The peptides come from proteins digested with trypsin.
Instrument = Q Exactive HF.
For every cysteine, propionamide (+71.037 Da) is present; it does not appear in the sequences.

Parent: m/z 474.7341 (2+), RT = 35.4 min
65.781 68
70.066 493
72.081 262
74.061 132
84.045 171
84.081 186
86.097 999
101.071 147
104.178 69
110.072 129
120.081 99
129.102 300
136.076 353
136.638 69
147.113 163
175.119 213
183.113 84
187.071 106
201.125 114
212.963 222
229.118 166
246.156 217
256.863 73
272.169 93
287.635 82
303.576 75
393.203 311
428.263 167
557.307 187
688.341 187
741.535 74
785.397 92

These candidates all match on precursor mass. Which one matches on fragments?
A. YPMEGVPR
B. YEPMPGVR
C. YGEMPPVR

Answer A: YPMEGVPR.

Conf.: 0.99
Ion assignments:
70.066: imm. P
72.081: imm. V
84.045: imm. E-H2O
136.076: imm. Y
175.119: y1
272.169: y2
393.203: y7 2+
428.263: y4
557.307: y5
688.341: y6
785.397: y7